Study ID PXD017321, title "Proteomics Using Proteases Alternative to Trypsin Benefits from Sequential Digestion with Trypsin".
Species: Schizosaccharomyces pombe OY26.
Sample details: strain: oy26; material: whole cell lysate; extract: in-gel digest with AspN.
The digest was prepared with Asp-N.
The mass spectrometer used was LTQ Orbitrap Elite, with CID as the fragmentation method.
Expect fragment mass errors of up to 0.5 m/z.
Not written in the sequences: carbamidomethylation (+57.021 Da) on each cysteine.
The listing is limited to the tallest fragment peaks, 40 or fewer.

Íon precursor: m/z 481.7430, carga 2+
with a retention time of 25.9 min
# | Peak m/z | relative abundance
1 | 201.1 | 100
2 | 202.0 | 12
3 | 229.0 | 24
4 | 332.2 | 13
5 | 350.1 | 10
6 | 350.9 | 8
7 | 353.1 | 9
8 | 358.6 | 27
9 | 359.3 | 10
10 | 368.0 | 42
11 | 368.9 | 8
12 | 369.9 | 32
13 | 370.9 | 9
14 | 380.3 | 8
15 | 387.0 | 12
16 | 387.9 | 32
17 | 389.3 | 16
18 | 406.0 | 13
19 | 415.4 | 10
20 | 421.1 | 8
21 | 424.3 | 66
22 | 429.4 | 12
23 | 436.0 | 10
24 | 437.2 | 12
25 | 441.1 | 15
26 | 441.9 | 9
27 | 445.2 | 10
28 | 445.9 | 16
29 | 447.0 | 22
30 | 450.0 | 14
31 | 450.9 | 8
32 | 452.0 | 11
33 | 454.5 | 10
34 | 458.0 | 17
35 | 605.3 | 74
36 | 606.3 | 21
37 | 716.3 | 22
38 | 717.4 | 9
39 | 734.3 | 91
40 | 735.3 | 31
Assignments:
201.1	a2
229.0	b2
368.0	y6++
389.3	y3
424.3	y7++
445.2	b4
605.3	y5
606.3	y5 isotope
716.3	y6-H2O
717.4	y6-H2O isotope
734.3	y6
735.3	y6 isotope
Best hit: DIESENKK
Certainty: likely
Also possible: DLESKNKE (unlikely)
Neutral mass: 961.471 Da